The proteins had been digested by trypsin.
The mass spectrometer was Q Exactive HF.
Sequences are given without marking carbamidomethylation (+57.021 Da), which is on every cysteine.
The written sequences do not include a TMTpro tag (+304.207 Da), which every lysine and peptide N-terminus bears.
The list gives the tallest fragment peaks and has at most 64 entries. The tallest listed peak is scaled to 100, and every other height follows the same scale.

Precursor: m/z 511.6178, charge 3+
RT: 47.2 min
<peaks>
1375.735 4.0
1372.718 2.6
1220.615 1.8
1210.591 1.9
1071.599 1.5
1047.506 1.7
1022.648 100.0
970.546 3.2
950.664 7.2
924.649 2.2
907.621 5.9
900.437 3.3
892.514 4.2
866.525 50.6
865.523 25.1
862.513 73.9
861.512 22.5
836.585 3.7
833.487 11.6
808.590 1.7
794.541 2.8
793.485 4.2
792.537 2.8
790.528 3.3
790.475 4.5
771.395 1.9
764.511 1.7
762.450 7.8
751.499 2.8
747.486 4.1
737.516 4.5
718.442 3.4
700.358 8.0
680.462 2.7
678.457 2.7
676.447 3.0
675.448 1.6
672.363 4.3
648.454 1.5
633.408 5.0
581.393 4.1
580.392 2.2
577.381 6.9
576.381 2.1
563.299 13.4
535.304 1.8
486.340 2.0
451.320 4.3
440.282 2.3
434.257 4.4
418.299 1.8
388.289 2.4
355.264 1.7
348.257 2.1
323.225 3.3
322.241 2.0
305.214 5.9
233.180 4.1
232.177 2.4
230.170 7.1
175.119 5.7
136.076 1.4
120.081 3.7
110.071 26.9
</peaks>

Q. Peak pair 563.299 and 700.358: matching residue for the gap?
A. That is a gap of 137.059, so it matches histidine (H) (residue mass 137.059).

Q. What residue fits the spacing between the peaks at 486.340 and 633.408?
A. Taking the difference yields 147.068, in agreement with phenylalanine (F), residue mass 147.068.

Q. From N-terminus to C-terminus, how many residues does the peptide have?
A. 10 residues in total.

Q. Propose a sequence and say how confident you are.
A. EEHAEFVLVR - almost certain

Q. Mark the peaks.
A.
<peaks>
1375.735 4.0 [n/a]
1372.718 2.6 [n/a]
1220.615 1.8 [n/a]
1210.591 1.9 [n/a]
1071.599 1.5 [n/a]
1047.506 1.7 [b6]
1022.648 100.0 [n/a]
970.546 3.2 [y8]
950.664 7.2 [n/a]
924.649 2.2 [n/a]
907.621 5.9 [n/a]
900.437 3.3 [b5]
892.514 4.2 [n/a]
866.525 50.6 [n/a]
865.523 25.1 [n/a]
862.513 73.9 [n/a]
861.512 22.5 [n/a]
836.585 3.7 [n/a]
833.487 11.6 [y7]
808.590 1.7 [n/a]
794.541 2.8 [n/a]
793.485 4.2 [n/a]
792.537 2.8 [n/a]
790.528 3.3 [n/a]
790.475 4.5 [n/a]
771.395 1.9 [b4]
764.511 1.7 [n/a]
762.450 7.8 [y6]
751.499 2.8 [n/a]
747.486 4.1 [n/a]
737.516 4.5 [n/a]
718.442 3.4 [n/a]
700.358 8.0 [b3]
680.462 2.7 [n/a]
678.457 2.7 [n/a]
676.447 3.0 [n/a]
675.448 1.6 [n/a]
672.363 4.3 [a3]
648.454 1.5 [n/a]
633.408 5.0 [y5]
581.393 4.1 [n/a]
580.392 2.2 [n/a]
577.381 6.9 [n/a]
576.381 2.1 [n/a]
563.299 13.4 [b2]
535.304 1.8 [a2]
486.340 2.0 [y4]
451.320 4.3 [n/a]
440.282 2.3 [n/a]
434.257 4.4 [b1]
418.299 1.8 [n/a]
388.289 2.4 [n/a]
355.264 1.7 [n/a]
348.257 2.1 [n/a]
323.225 3.3 [n/a]
322.241 2.0 [n/a]
305.214 5.9 [whole tag]
233.180 4.1 [n/a]
232.177 2.4 [n/a]
230.170 7.1 [n/a]
175.119 5.7 [y1]
136.076 1.4 [n/a]
120.081 3.7 [imm F]
110.071 26.9 [imm H]
</peaks>